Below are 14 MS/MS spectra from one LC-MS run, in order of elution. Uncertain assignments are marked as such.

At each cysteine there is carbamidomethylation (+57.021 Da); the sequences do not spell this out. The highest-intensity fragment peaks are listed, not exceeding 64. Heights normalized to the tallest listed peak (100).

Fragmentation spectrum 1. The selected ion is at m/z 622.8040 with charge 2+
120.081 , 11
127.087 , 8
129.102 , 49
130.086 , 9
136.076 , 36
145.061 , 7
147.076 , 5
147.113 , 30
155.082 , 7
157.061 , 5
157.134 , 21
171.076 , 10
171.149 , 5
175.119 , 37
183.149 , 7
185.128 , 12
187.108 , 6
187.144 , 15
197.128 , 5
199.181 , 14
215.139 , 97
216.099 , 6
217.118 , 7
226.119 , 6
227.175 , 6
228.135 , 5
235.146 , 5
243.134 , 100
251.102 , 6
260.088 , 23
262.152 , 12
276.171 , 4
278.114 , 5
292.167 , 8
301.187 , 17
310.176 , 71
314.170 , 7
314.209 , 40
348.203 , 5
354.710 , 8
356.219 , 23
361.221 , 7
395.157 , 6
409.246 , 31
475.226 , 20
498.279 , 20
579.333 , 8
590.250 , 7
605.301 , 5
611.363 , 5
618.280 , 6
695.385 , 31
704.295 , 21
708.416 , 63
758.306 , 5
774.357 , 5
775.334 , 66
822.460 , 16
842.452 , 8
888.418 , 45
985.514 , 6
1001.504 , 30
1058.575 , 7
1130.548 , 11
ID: SGDYNPIHVSR
Confidence: firm
Precursor error: -0.9 ppm
Explained intensity: 21%
Observed mass: 1243.593 Da
Cleavage: one end was not made by the enzyme
What each peak is: {"136.076": "imm. Y", "145.061": "b2+", "175.119": "y1+", "260.088": "b3+", "262.152": "y2+", "348.203": "internal PIH", "354.710": "y6++", "361.221": "y3+", "498.279": "y4+", "611.363": "y5+", "708.416": "y6+", "822.460": "y7+", "985.514": "y8+"}

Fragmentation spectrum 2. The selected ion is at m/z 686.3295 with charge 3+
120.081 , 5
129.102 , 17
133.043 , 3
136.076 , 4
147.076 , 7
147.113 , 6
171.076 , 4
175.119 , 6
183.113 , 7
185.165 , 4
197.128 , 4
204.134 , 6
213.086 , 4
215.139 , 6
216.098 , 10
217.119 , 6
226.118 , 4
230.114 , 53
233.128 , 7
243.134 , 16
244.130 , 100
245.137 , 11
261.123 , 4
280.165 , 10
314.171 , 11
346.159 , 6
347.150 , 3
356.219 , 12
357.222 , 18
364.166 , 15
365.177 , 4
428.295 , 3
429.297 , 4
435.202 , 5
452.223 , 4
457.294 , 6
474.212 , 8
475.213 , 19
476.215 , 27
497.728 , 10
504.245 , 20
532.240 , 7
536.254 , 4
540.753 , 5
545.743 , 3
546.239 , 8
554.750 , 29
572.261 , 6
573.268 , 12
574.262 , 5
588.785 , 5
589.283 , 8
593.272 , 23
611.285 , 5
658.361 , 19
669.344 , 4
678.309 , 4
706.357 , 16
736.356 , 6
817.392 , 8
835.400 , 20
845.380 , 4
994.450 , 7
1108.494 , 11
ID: TNVHHFSGNNIELGTACGK as its M+1 isotope
Confidence: firm
Explained intensity: 45%
Observed mass: 2055.967 Da (M+1 peak)
What each peak is: {"120.081": "imm. F", "129.102": "y1-H2O+", "133.043": "imm. C(cam)", "147.113": "y1+", "204.134": "y2+", "216.098": "b2+", "230.114": "internal GTA", "356.219": "internal IEL", "364.166": "y3+", "435.202": "y4+", "452.223": "b4+", "497.728": "b9++", "536.254": "y5+", "545.743": "b10-H2O++", "546.239": "b10-NH3++", "554.750": "b10++", "572.261": "b5-NH3+", "573.268": "b5-NH3+ 13C", "588.785": "y11++", "589.283": "b5+", "593.272": "y6+", "611.285": "b11++", "706.357": "y7+", "736.356": "b6+", "817.392": "y8-H2O+", "835.400": "y8+", "994.450": "b9+", "1108.494": "b10+"}

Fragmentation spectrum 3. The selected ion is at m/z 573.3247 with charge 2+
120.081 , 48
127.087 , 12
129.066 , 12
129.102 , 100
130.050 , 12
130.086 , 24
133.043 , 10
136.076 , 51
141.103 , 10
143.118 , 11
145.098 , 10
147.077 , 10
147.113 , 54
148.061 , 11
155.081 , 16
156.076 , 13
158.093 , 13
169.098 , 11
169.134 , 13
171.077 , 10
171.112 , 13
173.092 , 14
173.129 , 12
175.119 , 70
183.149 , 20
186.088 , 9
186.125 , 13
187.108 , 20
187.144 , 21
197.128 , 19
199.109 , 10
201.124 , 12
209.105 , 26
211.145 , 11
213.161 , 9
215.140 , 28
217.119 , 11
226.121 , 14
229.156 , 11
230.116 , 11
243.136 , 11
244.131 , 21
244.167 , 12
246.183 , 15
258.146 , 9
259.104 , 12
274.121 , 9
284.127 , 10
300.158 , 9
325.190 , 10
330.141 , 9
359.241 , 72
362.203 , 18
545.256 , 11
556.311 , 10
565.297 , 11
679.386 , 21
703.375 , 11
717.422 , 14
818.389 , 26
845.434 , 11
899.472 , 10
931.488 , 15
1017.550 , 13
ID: KAGEIVWDVK as its M+1 isotope
Confidence: speculative
Alternatives: VSRGAATRAEK (speculative)
Observed mass: 1144.635 Da (M+1 peak)
What each peak is (first sequence): {"129.102": "y1-H2O+", "130.086": "y1-NH3+", "147.113": "y1+", "229.156": "y2-NH3+", "246.183": "y2+", "899.472": "b8+"}

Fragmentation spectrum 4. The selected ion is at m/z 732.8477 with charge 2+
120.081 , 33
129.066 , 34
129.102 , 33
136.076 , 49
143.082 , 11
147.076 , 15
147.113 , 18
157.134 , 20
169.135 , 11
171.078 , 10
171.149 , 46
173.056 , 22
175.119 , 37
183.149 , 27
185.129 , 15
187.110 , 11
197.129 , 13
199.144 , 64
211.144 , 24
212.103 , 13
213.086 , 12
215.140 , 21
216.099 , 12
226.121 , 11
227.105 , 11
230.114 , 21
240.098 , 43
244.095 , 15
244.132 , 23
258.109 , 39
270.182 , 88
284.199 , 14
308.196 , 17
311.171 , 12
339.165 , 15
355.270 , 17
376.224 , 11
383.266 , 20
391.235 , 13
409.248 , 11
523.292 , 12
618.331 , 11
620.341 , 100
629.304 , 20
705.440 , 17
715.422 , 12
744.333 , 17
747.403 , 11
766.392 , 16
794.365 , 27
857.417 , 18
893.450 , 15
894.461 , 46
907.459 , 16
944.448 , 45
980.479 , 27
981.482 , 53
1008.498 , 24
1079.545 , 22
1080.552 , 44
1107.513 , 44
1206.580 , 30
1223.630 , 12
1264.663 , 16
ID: EQVYSIDQYYR as its M+1 isotope
Confidence: firm
Explained intensity: 24%
Observed mass: 1463.681 Da (M+1 peak)
What each peak is: {"136.076": "imm. Y", "175.119": "y1+", "230.114": "a2+", "240.098": "b2-H2O+", "258.109": "b2+", "339.165": "b3-H2O+", "629.304": "y4+", "744.333": "y5+", "857.417": "y6+", "944.448": "y7+", "1107.513": "y8+", "1206.580": "y9+"}

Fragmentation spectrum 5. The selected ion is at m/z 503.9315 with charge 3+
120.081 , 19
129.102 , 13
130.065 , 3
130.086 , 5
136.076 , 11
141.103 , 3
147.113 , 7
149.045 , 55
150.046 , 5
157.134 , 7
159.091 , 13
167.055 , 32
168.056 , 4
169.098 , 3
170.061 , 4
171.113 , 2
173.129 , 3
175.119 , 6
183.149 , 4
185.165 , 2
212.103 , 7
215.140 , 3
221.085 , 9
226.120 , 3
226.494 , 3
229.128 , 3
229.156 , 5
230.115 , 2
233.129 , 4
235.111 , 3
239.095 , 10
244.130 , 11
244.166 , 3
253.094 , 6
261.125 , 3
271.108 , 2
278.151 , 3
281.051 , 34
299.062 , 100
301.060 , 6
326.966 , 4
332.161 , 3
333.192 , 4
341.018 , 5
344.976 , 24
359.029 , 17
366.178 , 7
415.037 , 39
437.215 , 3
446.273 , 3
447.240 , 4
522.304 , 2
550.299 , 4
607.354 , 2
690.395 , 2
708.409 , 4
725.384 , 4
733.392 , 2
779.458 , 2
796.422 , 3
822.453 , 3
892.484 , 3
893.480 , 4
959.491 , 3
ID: ALDHLPESEALWK as its M+1 isotope
Confidence: good
Explained intensity: 12%
Observed mass: 1508.773 Da (M+1 peak)
What each peak is: {"129.102": "y1-H2O+", "130.086": "y1-NH3+", "147.113": "y1+", "157.134": "a2+", "159.091": "imm. W", "333.192": "y2+", "437.215": "b4+", "446.273": "y3+", "522.304": "a5+", "550.299": "b5+", "733.392": "y6+", "959.491": "y8+"}

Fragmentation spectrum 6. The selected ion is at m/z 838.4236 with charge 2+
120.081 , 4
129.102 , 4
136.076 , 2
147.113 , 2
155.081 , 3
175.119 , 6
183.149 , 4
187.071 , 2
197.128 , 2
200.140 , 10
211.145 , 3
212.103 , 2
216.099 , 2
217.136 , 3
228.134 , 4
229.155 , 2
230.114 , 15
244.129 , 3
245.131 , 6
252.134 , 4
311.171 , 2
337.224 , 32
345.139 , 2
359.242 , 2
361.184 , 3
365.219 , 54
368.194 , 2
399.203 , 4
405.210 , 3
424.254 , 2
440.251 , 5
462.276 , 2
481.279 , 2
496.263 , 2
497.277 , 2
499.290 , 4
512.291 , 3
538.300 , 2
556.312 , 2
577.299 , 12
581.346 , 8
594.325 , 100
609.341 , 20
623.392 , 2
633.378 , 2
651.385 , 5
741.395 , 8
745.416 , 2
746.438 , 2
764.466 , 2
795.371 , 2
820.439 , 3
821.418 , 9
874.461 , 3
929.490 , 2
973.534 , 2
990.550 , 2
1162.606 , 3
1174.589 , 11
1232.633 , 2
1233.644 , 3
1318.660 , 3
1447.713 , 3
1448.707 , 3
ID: NIESGSNVETVADALR as its M+1 isotope
Confidence: good
Explained intensity: 9%
Observed mass: 1674.833 Da (M+1 peak)
What each peak is: {"175.119": "y1+", "200.140": "a2+", "228.134": "b2+", "359.242": "y3+", "745.416": "y7+", "874.461": "y8+", "973.534": "y9+", "1318.660": "y13+", "1447.713": "y14+", "1448.707": "y14+ 13C"}

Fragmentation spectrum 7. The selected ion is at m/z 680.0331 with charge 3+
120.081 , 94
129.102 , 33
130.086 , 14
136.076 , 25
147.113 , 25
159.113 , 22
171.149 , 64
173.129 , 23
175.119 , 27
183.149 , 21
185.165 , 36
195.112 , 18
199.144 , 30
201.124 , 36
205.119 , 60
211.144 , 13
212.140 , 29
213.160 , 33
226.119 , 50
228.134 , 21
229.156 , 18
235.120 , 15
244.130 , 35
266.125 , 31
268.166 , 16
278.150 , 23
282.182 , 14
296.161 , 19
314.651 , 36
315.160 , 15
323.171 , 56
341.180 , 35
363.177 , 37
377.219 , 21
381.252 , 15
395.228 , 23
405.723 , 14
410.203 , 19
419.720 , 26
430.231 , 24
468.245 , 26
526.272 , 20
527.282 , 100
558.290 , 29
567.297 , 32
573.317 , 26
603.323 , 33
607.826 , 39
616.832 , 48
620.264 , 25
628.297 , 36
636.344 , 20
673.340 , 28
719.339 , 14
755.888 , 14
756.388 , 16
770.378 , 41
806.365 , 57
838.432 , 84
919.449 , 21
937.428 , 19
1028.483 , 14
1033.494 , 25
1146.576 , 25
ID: VVSLVPTSAHTGEGVPDMLK as its M+1 isotope
Confidence: tentative
Observed mass: 2037.077 Da (M+1 peak)
What each peak is: {"129.102": "y1-H2O+", "130.086": "y1-NH3+", "147.113": "y1+", "171.149": "a2+", "199.144": "b2+", "268.166": "b3-H2O+", "381.252": "b4-H2O+", "603.323": "y5+", "770.378": "y15++"}

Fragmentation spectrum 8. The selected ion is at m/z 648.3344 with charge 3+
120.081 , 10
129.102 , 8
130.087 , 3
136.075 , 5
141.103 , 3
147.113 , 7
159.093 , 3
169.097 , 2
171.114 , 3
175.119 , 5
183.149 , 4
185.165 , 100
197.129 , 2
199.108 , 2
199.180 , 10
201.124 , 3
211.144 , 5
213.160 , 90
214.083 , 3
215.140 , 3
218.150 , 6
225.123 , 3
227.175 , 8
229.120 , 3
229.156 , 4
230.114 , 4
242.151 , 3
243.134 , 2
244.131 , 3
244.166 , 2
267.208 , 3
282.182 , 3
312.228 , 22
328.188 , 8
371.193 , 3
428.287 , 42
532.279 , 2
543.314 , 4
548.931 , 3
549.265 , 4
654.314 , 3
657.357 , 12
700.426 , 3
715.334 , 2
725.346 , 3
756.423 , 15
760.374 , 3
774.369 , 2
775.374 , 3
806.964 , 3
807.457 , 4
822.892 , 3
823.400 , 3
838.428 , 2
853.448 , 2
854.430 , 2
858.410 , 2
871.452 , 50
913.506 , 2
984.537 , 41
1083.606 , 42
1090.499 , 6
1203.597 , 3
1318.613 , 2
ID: LLAPTQDIGSWGHEYVR as its M+1 isotope
Confidence: good
Explained intensity: 11%
Observed mass: 1941.981 Da (M+1 peak)
What each peak is: {"136.075": "imm. Y", "159.093": "imm. W", "175.119": "y1+", "199.180": "a2+", "227.175": "b2+", "548.931": "y14+++", "549.265": "y4-NH3+", "715.334": "y12-NH3++", "760.374": "y6+", "774.369": "y13++", "822.892": "y14++", "823.400": "y14++ 13C", "858.410": "y15++", "1090.499": "y9+", "1203.597": "y10+", "1318.613": "y11+"}

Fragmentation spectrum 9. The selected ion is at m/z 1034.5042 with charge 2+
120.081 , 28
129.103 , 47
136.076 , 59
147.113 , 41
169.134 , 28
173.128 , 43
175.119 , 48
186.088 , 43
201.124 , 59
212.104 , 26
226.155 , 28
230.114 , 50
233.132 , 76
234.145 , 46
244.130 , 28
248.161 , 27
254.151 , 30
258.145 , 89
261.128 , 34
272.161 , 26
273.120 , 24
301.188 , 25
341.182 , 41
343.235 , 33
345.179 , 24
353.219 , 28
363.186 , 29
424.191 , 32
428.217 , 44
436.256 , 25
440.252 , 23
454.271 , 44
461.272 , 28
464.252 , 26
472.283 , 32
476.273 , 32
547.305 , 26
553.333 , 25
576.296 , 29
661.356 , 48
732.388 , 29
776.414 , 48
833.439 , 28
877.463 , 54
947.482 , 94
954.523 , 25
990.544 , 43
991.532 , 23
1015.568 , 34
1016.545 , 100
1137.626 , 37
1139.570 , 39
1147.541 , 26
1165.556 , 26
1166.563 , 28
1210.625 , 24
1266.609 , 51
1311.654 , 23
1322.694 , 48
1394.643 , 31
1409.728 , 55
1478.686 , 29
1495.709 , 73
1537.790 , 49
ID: ANSEQGASGQFLTSLDNVTK as its M+1 isotope
Confidence: firm
Explained intensity: 24%
Observed mass: 2066.994 Da (M+1 peak)
What each peak is: {"120.081": "imm. F", "129.103": "y1-H2O+", "147.113": "y1+", "186.088": "b2+", "248.161": "y2+", "273.120": "b3+", "461.272": "y4+", "576.296": "y5+", "776.414": "y7+", "877.463": "y8+", "990.544": "y9+", "1137.626": "y10+", "1322.694": "y12+", "1409.728": "y13+", "1537.790": "y15+"}

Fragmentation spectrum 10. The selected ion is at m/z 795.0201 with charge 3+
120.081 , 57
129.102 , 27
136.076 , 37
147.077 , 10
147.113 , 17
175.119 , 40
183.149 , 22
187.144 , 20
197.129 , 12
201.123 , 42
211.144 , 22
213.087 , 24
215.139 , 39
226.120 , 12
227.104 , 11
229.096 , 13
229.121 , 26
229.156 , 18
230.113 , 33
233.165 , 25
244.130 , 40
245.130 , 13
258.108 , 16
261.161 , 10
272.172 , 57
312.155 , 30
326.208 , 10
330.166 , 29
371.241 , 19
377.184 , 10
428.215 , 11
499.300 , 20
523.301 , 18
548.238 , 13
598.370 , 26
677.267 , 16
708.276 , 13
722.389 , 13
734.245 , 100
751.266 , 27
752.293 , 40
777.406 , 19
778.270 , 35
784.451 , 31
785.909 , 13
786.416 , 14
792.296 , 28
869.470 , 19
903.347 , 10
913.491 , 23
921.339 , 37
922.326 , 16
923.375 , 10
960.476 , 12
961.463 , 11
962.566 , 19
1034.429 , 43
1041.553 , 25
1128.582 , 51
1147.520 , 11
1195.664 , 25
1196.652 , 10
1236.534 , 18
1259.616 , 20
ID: IYGGHVGEYMELLEDEDEER
Confidence: good
Precursor error: +2.6 ppm
Explained intensity: 17%
Observed mass: 2382.038 Da
Cleavage: one end was not made by the enzyme
What each peak is: {"136.076": "imm. Y", "175.119": "y1+", "548.238": "y4+", "677.267": "y5+", "792.296": "y6+", "903.347": "y7-H2O+", "921.339": "y7+", "1034.429": "y8+", "1147.520": "y9+", "1236.534": "b11+"}

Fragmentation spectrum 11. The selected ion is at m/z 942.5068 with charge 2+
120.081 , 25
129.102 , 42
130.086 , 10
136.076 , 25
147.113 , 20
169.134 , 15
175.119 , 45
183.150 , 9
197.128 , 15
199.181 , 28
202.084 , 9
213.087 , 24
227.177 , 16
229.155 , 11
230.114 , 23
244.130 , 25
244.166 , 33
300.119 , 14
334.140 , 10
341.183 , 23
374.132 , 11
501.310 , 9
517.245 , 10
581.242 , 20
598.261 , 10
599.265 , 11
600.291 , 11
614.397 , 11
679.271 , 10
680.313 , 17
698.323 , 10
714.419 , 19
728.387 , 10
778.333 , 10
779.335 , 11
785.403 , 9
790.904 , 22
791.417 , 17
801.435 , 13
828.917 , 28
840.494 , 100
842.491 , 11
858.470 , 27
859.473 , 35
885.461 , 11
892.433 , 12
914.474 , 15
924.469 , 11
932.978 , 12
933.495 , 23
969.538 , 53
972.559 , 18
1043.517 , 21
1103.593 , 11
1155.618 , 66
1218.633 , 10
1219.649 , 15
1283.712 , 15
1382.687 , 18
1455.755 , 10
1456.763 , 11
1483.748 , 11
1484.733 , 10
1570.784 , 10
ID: LLSNGDKWEPELAAAIR as its M+1 isotope
Confidence: firm
Explained intensity: 45%
Observed mass: 1882.999 Da (M+1 peak)
What each peak is: {"175.119": "y1+", "199.181": "a2+", "202.084": "internal SN", "227.177": "b2+", "244.130": "internal DK", "374.132": "internal SNGD", "501.310": "y5+", "600.291": "b6+", "614.397": "y6+", "728.387": "b7+", "785.403": "y14++", "828.917": "y15++", "840.494": "y8+", "885.461": "y16++", "914.474": "b8+", "933.495": "prec-NH3++", "969.538": "y9+", "1043.517": "b9+", "1155.618": "y10+", "1283.712": "y11+", "1382.687": "b12+", "1455.755": "y13+", "1456.763": "y13+ 13C"}

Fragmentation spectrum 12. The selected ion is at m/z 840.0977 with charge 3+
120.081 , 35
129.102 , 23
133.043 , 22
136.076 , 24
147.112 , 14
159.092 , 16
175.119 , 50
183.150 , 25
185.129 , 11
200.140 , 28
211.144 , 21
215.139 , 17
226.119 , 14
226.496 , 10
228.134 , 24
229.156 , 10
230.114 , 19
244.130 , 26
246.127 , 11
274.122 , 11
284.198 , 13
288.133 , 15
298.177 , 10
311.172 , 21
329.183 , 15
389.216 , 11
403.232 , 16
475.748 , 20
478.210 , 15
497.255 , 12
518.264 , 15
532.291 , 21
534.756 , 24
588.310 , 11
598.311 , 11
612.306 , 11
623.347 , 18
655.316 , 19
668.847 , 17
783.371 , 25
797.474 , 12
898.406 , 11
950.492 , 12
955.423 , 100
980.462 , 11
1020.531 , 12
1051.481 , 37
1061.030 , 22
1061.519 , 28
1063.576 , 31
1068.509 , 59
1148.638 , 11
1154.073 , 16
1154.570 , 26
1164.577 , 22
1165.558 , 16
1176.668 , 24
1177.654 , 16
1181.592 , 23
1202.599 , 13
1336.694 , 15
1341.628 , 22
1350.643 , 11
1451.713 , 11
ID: LPSVPRPNMAICILGDQHDIDR as its M+1 isotope
Confidence: firm
Explained intensity: 58%
Observed mass: 2517.271 Da (M+1 peak)
What each peak is: {"133.043": "imm. C(cam)", "175.119": "y1+", "183.150": "a2+", "185.129": "internal AI", "211.144": "b2+", "246.127": "internal IC-CO", "274.122": "internal IC", "284.198": "internal ILG", "298.177": "b3+", "403.232": "y3+", "478.210": "y8++", "518.264": "y4+", "532.291": "b10++", "534.756": "y9++", "655.316": "y5+", "668.847": "b12++", "783.371": "y6+", "898.406": "y7+", "955.423": "y8+", "1051.481": "y9-NH3+", "1061.030": "y18++", "1063.576": "b10+", "1068.509": "y9+", "1154.073": "y20++", "1154.570": "y20++ 13C", "1164.577": "y10-NH3+", "1176.668": "b11+", "1181.592": "y10+", "1202.599": "y21++", "1336.694": "b12+", "1341.628": "y11+"}

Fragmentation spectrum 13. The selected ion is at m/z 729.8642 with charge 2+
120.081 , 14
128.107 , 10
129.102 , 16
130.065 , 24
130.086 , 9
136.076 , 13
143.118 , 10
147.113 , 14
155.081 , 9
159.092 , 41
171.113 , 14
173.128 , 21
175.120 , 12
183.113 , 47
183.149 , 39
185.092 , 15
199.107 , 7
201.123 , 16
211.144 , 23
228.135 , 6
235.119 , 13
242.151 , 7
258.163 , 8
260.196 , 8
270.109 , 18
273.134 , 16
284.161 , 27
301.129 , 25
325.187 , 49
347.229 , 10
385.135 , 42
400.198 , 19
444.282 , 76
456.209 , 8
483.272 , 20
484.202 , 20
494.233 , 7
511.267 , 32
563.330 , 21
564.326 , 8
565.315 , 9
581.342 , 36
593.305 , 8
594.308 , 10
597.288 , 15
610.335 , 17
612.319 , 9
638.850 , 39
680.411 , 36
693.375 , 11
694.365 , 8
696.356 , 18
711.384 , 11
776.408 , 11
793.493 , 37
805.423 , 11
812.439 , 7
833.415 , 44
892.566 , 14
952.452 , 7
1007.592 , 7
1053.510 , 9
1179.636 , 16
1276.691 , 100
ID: GLAYTEMMTTLAR as its M+1 isotope
Confidence: speculative
Alternatives: GIAYTEMMTTLAR as its M+1 isotope (speculative)
Observed mass: 1457.714 Da (M+1 peak)
What each peak is (first sequence): {"136.076": "imm. Y", "143.118": "a2+", "171.113": "b2+", "175.120": "y1+", "242.151": "b3+", "952.452": "y8+", "1053.510": "y9+"}

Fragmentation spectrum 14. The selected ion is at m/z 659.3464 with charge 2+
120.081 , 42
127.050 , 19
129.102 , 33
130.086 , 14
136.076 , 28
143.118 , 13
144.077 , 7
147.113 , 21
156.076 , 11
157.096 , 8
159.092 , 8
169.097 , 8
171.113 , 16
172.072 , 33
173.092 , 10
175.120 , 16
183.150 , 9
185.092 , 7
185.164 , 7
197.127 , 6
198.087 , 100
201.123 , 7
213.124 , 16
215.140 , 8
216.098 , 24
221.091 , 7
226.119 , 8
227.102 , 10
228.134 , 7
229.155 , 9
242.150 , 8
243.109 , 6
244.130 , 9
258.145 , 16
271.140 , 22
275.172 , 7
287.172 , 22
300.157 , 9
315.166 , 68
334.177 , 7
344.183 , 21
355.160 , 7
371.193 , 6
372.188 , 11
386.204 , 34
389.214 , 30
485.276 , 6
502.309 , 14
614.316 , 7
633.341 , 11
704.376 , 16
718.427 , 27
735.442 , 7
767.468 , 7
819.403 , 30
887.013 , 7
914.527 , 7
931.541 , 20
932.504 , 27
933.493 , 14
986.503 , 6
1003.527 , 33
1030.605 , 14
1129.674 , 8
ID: (carb)-TAVALDAMLNQK
Confidence: good
Precursor error: +1.8 ppm
Explained intensity: 54%
Observed mass: 1316.678 Da
What each peak is: {"129.102": "y1-H2O+", "130.086": "y1-NH3+", "143.118": "internal AV-CO", "147.113": "y1+", "171.113": "internal AV", "198.087": "b2-H2O+", "216.098": "b2+", "228.134": "internal LN", "242.150": "internal AVA", "243.109": "internal NQ", "258.145": "y2-NH3+", "275.172": "y2+", "287.172": "a3+", "300.157": "internal ALD", "315.166": "b3+", "344.183": "y6-NH3++", "371.193": "internal ALDA", "372.188": "y3-NH3+", "386.204": "b4+", "389.214": "y3+", "485.276": "y4-NH3+", "614.316": "b6+", "633.341": "y5+", "704.376": "y6+", "819.403": "y7+", "986.503": "y9-NH3+", "1003.527": "y9+"}

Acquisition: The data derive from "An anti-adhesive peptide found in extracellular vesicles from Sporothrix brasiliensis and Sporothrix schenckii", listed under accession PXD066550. Biological source: Sporothrix sp. Digestion of the proteins employed trypsin. The fragmentation method was HCD, and the measurements were made on Orbitrap Exploris 480.